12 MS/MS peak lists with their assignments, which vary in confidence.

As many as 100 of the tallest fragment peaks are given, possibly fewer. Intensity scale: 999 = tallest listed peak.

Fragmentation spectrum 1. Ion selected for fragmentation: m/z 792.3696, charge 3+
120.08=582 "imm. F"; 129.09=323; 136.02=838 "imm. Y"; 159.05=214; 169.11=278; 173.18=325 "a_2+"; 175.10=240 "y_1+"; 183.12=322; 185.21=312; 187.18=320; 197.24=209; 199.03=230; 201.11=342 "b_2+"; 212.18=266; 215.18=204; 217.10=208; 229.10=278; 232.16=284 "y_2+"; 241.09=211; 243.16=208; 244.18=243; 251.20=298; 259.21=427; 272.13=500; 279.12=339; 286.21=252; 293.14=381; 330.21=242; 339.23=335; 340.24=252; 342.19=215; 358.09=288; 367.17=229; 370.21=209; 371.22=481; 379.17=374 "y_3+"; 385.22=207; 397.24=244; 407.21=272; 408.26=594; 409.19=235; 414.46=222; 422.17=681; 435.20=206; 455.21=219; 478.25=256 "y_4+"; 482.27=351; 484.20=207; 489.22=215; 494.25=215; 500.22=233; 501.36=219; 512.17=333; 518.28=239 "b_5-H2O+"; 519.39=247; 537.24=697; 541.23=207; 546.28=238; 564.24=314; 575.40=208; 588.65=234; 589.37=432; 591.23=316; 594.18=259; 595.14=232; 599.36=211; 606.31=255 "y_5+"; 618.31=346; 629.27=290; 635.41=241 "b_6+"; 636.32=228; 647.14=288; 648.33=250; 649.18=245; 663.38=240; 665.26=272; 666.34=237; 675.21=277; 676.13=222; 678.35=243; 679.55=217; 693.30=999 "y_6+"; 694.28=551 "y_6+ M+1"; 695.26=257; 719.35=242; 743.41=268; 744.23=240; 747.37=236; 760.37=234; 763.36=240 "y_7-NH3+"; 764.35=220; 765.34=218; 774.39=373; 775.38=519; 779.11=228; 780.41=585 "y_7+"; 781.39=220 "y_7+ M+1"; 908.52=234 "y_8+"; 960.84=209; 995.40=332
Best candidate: LSFTSVGSITSGYS[Phospho]QSSQVFGR 0.55; else LSFTSVGSITS[Phospho]GYSQSSQVFGR 0.10; else LSFTSVGSIT[Phospho]SGYSQSSQVFGR 0.10; else LSFTSVGS[Phospho]ITSGYSQSSQVFGR 0.10; else none of these 0.15
Observed mass: 2374.087 Da

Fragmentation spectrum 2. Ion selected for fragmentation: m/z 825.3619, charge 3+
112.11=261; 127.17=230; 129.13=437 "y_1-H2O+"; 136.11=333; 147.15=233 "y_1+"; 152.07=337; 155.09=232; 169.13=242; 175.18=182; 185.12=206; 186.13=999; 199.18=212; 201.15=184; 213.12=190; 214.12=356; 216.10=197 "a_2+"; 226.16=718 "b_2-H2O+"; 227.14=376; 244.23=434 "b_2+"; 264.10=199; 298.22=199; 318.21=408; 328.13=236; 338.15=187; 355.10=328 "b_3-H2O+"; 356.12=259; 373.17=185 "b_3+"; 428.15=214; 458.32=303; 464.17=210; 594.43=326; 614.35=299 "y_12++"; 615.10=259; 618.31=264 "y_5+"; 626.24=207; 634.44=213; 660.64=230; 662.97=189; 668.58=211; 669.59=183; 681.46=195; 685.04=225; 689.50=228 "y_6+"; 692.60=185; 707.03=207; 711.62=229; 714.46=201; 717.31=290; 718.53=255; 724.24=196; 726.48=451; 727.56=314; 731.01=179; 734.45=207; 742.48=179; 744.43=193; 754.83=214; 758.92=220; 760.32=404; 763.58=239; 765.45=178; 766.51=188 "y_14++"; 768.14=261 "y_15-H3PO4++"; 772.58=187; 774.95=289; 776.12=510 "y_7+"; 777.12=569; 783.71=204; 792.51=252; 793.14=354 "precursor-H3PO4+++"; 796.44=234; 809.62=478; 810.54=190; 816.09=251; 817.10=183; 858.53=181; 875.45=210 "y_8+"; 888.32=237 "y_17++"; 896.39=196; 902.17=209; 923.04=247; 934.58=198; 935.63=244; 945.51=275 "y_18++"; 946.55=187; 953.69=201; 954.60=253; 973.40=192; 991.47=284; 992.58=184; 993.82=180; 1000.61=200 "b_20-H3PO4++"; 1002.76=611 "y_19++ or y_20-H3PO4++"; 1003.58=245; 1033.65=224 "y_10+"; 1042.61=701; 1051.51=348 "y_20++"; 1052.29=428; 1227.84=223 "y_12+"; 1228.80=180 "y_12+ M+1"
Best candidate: ENEPDDAATHS[Phospho]PPGTVSALQETK 0.90; else ENEPDDAAT[Phospho]HSPPGTVSALQETK 0.10
Chemical formula: C99H157N28O44P
Observed mass: 2473.064 Da
Residues the ladder does not order: E1-N2, P4-D5, A7-T9, H10-S11, G14-T15, L19-T22

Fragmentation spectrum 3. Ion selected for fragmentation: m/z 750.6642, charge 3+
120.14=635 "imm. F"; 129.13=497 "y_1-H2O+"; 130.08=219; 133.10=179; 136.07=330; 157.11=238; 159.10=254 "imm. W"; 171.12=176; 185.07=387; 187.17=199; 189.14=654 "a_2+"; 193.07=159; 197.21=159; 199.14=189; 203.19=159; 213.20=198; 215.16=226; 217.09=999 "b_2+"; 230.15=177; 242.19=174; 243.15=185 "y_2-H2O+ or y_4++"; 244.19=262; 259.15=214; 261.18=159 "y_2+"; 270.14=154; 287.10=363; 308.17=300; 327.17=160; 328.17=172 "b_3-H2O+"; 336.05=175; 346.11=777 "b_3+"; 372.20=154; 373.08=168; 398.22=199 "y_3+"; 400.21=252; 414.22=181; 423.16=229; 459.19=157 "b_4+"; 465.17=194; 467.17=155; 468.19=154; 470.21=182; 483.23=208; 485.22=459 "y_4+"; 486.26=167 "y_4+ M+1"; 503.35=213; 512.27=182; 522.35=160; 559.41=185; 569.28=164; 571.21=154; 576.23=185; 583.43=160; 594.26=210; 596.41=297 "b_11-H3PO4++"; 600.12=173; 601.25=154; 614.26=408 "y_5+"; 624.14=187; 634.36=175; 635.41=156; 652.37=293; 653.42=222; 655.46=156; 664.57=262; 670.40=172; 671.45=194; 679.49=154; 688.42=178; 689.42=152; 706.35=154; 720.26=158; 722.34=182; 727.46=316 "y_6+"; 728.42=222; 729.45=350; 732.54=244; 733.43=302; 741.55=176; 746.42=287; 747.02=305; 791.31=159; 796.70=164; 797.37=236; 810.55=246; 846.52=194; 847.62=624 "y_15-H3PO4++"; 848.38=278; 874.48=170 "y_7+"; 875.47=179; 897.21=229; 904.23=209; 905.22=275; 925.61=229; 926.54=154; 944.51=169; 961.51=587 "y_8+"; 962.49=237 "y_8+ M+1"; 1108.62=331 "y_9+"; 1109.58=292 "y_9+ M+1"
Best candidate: SEEITTGS[Phospho]AWFSFLESHNK 0.75; else SEEITT[Phospho]GSAWFSFLESHNK 0.15
Observed mass: 2248.971 Da

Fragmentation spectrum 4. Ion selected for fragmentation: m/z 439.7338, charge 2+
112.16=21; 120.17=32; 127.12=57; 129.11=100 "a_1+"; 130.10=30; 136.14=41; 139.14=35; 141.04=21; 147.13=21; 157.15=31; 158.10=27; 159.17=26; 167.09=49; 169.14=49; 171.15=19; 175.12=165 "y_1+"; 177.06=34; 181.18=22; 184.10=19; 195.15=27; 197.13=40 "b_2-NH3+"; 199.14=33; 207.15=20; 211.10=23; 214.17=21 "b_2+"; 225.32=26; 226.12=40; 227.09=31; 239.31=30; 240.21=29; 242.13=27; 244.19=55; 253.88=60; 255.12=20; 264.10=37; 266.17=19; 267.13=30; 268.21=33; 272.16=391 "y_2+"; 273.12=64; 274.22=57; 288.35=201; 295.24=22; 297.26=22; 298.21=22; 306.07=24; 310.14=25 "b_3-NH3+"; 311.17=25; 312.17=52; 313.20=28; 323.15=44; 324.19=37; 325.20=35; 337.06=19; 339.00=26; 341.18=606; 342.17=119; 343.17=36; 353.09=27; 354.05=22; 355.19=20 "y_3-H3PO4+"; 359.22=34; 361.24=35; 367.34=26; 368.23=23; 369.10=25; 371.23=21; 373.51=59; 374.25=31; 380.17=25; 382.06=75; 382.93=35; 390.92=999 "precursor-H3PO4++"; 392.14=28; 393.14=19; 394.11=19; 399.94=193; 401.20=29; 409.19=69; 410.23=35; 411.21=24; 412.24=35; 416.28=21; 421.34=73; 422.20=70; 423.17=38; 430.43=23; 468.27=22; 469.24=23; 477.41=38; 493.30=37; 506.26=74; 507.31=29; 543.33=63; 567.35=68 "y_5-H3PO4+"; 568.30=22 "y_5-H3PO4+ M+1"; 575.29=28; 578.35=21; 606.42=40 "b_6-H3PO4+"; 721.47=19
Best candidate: RGLVT[Phospho]PR 0.98
Chemical formula: C34H64N13O12P
Observed mass: 877.453 Da
Residues the ladder does not order: R1-G2, L3-T5

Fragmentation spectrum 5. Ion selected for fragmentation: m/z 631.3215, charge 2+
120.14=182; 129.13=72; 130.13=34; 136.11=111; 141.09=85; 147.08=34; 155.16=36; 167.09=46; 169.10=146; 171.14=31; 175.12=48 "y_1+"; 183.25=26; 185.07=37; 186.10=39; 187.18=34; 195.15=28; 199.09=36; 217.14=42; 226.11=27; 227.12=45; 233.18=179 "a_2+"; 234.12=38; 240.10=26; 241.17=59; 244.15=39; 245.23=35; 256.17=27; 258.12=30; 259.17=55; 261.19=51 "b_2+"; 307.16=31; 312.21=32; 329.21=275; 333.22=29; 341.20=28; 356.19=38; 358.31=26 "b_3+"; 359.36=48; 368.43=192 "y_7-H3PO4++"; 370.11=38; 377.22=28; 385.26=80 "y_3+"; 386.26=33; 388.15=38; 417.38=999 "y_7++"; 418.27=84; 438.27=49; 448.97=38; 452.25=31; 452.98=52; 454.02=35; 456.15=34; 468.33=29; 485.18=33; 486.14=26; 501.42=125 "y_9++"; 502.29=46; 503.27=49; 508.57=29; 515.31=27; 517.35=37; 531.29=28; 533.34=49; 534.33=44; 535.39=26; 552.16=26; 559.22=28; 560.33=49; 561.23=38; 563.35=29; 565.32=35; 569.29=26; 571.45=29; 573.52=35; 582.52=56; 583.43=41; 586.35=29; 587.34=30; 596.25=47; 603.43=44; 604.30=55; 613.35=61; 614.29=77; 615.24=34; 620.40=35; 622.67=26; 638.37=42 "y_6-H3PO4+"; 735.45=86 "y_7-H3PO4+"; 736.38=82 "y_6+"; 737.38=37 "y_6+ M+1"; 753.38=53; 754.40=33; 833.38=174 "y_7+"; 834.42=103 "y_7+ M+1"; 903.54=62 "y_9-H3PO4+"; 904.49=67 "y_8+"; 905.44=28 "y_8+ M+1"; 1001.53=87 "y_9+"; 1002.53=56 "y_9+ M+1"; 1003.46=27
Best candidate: FIPAPPSS[Phospho]PLR 0.98
Chemical formula: C56H89N14O17P
Observed mass: 1260.628 Da
Residues the ladder does not order: F1-I2, P6-S8, P9-L10

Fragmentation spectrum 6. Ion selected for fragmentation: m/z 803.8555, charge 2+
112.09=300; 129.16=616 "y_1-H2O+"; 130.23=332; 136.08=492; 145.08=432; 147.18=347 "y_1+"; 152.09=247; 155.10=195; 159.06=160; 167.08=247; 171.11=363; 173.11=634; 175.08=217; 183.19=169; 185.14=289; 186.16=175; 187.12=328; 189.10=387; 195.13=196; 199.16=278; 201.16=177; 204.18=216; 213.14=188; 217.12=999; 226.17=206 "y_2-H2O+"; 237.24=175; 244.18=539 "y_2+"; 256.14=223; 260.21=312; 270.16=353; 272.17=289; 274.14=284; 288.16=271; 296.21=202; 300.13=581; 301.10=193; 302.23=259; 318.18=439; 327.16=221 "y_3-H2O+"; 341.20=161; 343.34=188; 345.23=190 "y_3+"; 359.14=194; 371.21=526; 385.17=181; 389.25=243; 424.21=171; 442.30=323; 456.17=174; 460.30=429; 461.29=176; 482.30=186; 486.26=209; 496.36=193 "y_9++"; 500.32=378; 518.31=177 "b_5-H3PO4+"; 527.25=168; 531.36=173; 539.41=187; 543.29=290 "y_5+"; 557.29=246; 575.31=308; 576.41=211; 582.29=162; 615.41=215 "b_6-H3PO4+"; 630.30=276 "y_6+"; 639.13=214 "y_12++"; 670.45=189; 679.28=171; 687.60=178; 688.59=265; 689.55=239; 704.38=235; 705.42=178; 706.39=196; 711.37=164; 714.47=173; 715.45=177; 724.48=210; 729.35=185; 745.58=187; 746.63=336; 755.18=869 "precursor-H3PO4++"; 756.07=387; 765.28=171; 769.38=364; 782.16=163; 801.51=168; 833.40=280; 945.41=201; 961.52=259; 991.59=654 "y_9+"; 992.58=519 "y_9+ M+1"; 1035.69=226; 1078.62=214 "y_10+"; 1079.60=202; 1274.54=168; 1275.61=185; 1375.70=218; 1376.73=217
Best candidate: YS[Phospho]PTSPTYSPTTPK 0.90; else YSPT[Phospho]SPTYSPTTPK 0.05
Chemical formula: C69H104N15O27P
Observed mass: 1605.696 Da
Residues the ladder does not order: Y1-S2, P3-T4, P6-Y8, P10-T11

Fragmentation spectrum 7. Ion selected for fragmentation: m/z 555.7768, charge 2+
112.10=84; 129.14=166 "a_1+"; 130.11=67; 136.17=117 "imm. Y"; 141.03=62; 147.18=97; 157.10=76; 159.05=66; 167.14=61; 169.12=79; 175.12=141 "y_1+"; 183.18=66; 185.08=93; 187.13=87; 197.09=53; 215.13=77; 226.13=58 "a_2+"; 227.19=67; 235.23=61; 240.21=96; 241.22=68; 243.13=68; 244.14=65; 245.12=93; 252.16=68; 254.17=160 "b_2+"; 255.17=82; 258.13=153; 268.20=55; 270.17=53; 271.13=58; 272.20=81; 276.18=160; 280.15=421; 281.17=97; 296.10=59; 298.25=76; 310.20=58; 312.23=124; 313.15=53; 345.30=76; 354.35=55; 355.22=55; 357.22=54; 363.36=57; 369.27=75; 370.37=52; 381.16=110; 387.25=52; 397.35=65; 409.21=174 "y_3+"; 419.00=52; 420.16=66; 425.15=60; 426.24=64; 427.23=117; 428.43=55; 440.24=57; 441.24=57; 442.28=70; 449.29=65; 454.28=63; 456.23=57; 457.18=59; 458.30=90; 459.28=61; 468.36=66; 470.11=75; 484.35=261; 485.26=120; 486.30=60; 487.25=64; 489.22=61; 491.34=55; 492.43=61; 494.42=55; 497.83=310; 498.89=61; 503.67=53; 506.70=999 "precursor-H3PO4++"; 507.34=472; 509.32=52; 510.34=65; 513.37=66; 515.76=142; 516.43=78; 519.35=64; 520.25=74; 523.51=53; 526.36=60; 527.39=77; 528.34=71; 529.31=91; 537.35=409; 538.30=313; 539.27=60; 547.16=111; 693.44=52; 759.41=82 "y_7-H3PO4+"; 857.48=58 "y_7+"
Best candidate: RPT[Phospho]IGPAYR 0.65; else SPLEHSSPEK 0.15; else none of these 0.20
Observed mass: 1109.539 Da

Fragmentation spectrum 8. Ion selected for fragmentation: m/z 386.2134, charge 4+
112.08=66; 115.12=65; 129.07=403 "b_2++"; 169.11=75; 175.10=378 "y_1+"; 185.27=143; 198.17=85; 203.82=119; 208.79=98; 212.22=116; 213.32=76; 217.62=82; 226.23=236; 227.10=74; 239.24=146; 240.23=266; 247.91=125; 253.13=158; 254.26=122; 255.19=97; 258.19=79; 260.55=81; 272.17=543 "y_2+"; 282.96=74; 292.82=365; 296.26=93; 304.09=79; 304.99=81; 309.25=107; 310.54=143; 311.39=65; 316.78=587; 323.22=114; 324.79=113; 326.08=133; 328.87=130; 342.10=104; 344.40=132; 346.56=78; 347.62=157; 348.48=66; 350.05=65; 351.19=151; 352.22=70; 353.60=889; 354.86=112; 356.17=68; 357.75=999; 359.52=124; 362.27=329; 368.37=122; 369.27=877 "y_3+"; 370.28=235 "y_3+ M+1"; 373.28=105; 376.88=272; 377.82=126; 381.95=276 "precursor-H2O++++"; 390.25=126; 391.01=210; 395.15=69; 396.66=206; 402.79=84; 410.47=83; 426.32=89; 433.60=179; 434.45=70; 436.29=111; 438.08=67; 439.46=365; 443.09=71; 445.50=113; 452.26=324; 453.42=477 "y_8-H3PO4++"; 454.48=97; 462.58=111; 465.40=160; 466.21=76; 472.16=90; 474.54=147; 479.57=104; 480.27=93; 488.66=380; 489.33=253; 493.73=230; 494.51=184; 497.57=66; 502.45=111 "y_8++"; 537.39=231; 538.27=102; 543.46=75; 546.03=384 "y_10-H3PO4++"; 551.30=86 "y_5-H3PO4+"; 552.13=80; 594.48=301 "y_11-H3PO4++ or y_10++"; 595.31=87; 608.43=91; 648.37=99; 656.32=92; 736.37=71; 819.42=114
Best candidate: KKPNATRPVT[Phospho]PPR 0.90; else KKPNAT[Phospho]RPVTPPR 0.05
Chemical formula: C64H113N22O20P
Observed mass: 1540.824 Da
Residues the ladder does not order: P3-A5, T6-T10

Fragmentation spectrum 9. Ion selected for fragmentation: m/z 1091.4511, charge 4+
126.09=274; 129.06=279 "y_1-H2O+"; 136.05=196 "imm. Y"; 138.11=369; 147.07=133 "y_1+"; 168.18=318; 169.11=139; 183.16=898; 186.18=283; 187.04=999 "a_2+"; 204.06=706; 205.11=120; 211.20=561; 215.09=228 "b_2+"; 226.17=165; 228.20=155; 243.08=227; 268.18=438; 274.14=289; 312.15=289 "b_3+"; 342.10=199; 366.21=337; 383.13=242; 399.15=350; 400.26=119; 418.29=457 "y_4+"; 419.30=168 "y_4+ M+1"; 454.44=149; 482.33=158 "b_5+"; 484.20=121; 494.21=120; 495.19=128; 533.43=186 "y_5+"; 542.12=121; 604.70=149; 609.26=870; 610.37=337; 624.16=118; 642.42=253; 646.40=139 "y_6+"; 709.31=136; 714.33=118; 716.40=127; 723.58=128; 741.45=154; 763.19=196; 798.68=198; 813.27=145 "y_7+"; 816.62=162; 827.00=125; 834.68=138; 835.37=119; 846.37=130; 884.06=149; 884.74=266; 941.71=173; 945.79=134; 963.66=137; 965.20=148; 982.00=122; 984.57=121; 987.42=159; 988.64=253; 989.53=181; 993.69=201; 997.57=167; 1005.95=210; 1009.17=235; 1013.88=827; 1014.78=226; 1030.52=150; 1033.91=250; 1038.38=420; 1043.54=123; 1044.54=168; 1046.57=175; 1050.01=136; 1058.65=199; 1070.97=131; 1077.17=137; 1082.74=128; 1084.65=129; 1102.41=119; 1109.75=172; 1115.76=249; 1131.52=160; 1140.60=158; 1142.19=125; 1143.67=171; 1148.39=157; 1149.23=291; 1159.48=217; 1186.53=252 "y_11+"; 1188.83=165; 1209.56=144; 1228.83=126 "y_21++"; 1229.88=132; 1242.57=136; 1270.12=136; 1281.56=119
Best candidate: DVPLGPEDPKEEDGS[Phospho]FDYS[Phospho]DEDNKPLQGSQTS[Phospho]LDGTIK 0.40; else DVPLGPEDPKEEDGS[Phospho]FDYS[Phospho]DEDNKPLQGS[Phospho]QTSLDGTIK 0.30; else DVPLGPEDPKEEDGS[Phospho]FDYS[Phospho]DEDNKPLQGSQT[Phospho]SLDGTIK 0.05; else DVPLGPEDPKEEDGS[Phospho]FDY[Phospho]SDEDNKPLQGSQTS[Phospho]LDGTIK 0.05; else none of these 0.20
Observed mass: 4361.775 Da

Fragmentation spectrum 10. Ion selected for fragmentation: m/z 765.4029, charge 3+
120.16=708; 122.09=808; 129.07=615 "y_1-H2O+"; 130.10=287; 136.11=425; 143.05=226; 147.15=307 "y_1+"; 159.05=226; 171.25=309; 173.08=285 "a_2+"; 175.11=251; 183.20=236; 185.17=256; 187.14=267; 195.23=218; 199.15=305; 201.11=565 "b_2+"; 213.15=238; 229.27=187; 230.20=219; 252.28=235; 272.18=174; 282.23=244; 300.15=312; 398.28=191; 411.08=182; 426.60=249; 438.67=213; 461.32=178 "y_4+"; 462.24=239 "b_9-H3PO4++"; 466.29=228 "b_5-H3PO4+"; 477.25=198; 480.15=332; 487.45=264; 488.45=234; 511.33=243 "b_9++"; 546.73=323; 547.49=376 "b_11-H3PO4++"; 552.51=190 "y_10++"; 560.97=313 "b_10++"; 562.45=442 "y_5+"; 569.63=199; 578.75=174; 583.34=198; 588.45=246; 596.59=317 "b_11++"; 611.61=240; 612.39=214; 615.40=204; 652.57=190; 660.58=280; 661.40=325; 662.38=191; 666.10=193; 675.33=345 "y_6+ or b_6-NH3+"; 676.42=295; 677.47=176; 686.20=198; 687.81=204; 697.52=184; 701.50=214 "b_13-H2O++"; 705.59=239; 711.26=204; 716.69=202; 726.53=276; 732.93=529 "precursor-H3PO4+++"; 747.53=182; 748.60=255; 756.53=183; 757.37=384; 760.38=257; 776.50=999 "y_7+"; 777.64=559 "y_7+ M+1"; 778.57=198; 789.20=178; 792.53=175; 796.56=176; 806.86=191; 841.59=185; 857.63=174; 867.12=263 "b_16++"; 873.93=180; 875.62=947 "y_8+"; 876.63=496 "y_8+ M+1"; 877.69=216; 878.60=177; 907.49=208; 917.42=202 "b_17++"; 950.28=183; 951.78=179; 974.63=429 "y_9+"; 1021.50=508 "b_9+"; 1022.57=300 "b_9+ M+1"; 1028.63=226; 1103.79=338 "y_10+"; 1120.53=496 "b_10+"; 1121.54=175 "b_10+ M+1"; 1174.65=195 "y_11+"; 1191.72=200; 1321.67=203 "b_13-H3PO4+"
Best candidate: AES[Phospho]PVKEEAVAEVVTITKSVK 0.99
Chemical formula: C97H169N24O37P
Observed mass: 2293.187 Da
Residues the ladder does not order: A1-E2, S3-A9, T15-I16, K18-V20

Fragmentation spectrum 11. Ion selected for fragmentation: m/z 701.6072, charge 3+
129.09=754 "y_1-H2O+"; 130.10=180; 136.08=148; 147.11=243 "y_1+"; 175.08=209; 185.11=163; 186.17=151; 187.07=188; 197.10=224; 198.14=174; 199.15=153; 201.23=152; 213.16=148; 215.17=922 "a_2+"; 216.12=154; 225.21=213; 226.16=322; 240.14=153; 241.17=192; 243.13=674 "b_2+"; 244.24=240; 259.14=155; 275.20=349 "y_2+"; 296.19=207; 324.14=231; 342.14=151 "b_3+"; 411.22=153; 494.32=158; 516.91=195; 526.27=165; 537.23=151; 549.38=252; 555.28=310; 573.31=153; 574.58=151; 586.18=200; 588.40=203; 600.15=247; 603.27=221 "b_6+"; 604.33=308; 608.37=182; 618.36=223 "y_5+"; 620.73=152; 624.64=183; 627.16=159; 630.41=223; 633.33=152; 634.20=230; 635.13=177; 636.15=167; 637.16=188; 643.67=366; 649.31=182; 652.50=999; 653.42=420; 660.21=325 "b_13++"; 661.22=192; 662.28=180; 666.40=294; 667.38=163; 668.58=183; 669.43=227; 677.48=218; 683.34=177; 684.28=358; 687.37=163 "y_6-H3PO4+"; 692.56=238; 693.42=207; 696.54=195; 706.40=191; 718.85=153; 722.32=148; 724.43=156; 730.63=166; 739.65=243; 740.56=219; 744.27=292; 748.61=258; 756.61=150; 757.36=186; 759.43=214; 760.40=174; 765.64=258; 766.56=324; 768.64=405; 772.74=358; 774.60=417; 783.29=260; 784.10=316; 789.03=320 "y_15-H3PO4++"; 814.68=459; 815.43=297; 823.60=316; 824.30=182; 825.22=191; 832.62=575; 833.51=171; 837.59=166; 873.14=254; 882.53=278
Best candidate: ELVSSSSSGS[Phospho]DSDS[Phospho]EVDKK 0.15; else ELVSSS[Phospho]SSGSDSDS[Phospho]EVDKK 0.10; else ELVSSSS[Phospho]SGSDSDS[Phospho]EVDKK 0.10; else ELVSSSSSGSDS[Phospho]DS[Phospho]EVDKK 0.05; else none of these 0.60
Observed mass: 2101.800 Da

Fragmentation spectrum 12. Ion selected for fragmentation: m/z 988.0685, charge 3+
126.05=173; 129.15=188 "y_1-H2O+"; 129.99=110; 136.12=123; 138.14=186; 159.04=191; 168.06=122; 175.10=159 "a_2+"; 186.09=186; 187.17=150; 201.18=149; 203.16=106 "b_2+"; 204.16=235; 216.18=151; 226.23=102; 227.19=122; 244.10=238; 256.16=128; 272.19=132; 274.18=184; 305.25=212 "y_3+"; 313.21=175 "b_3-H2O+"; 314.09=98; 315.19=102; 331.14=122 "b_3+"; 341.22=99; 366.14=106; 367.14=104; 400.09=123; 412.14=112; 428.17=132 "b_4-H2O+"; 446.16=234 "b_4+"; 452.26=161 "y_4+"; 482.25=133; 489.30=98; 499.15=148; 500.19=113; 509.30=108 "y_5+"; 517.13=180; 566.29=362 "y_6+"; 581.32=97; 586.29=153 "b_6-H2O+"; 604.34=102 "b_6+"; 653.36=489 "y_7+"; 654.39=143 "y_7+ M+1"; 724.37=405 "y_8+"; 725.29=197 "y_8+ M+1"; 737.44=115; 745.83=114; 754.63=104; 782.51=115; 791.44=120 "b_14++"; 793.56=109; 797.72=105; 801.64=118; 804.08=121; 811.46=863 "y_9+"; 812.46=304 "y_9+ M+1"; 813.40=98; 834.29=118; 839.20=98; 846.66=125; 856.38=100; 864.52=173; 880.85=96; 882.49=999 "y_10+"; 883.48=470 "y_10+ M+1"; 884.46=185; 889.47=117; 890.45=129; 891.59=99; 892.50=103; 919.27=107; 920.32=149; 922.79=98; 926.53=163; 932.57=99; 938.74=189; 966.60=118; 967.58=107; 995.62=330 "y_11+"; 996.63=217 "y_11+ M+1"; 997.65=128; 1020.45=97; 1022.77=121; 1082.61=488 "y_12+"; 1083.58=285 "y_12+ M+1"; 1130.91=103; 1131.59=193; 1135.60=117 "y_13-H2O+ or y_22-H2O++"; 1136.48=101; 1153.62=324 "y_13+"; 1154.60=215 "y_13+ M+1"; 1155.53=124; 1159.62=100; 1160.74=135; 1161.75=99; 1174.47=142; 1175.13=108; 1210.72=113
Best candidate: DSQDASAEQS[Phospho]DHDDEVASLASASGGFGTK 0.95
Chemical formula: C115H177N34O56P
Observed mass: 2961.184 Da
Residues the ladder does not order: D1-S2, A5-S6, A7-D14, E15-V16, G27-K29

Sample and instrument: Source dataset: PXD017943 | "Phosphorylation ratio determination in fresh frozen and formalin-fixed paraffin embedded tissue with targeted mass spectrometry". The origin of the sample is Homo sapiens. The peptides were measured on Orbitrap Fusion Lumos. Fragment tolerance: 0.5 m/z.